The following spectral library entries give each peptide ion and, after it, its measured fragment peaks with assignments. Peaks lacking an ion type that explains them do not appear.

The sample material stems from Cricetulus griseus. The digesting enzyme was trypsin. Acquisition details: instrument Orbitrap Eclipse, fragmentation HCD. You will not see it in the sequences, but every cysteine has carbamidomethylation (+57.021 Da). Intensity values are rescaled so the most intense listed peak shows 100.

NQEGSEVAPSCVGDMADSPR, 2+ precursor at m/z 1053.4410
175.12=2 (y1)
226.08=5 (b2-NH3)
243.11=17 (b2)
256.09=1 (int EGS-H2O)
258.11=1 (int QE)
272.17=5 (y2)
274.10=1 (int EGS)
315.13=1 (int QEG)
316.15=1 (int SEV)
355.12=3 (b3-NH3)
359.20=17 (y3)
372.15=10 (b3)
403.14=2 (int EGSE)
412.14=3 (b4-NH3)
429.17=4 (b4)
474.23=4 (y4)
498.19=2 (b5-H2O)
499.17=2 (b5-NH3)
516.20=3 (b5)
545.27=4 (y5)
627.23=6 (b6-H2O)
628.22=5 (b6-NH3)
645.25=7 (b6)
676.30=11 (y6)
716.32=3 (a7)
726.30=4 (b7-H2O)
727.29=7 (b7-NH3)
744.31=8 (b7)
791.33=2 (y7)
797.34=4 (b8-H2O)
798.32=8 (b8-NH3)
815.35=8 (b8)
848.35=12 (y8)
947.42=3 (y9)
1044.93=1 (precursor-NH3^2)
1107.45=3 (y10)
1194.48=4 (y11)
1273.53=3 (y12-H2O)
1291.53=100 (y12)
1344.57=2 (y13-H2O)
1362.57=49 (y13)
1461.64=15 (y14)
1590.69=6 (y15)
1677.72=4 (y16)
1734.75=9 (y17)
1863.78=4 (y18)
1864.78=5 (y18+i)
Probability: 0.99

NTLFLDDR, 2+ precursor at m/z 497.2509
120.08=31 (immonium F)
175.12=32 (y1)
187.14=15 (int TL-CO)
188.10=35 (a2)
198.09=18 (b2-H2O)
199.07=4 (b2-NH3)
215.14=5 (int TL)
216.10=36 (b2)
261.16=7 (int LF)
273.12=5 (y2-NH3)
290.15=44 (y2)
311.17=15 (b3-H2O)
312.16=5 (b3-NH3)
329.18=12 (b3)
380.70=4 (y6-H2O^2)
405.17=16 (y3)
518.25=31 (y4)
665.32=100 (y5)
778.41=66 (y6)
Probability: 0.99

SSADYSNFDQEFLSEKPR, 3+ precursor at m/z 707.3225
157.06=41 (b2-H2O)
175.07=63 (b2)
175.12=59 (y1)
228.10=56 (b3-H2O)
272.17=67 (y2)
361.14=37 (b4)
400.27=34 (y3)
616.34=100 (y5)
689.35=43 (y11-H2O^2)
698.36=53 (y11^2)
698.86=63 (y11^2+i)
729.43=39 (y6)
755.37=36 (y12^2)
755.87=40 (y12^2+i)
798.88=88 (y13^2)
876.49=59 (y7)
880.42=70 (y14^2)
880.92=96 (y14^2+i)
937.93=54 (y15^2)
973.45=47 (y16^2)
988.52=44 (y8-NH3)
1005.54=93 (y8)
1133.59=33 (y9)
1248.63=39 (y10)
Probability: 0.99